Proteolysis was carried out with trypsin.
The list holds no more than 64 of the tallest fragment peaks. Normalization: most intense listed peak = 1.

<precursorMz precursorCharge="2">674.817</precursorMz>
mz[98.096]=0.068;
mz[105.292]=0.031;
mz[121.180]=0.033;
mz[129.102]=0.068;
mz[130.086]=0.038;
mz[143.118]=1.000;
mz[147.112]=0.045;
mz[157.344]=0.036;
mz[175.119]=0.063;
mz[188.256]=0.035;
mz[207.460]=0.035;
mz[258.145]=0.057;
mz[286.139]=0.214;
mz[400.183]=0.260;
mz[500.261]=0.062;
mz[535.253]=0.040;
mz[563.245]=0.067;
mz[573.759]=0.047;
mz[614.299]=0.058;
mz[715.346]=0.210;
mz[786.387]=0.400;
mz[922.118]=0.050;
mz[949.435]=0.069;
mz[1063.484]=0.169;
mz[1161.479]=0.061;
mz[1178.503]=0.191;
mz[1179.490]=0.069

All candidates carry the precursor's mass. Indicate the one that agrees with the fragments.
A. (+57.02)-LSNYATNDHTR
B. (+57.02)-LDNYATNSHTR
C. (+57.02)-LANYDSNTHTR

B, peptide (+57.02)-LDNYATNSHTR.

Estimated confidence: 0.85
Peak labels: y1 175.119, y4 500.261, y5 614.299, y6 715.346, y7 786.387, y8 949.435, y9 1063.484, y10 1178.503, b2 286.139, b3 400.183, b4 563.245, y10-NH3 1161.479, a1 143.118, a2 258.145, a4 535.253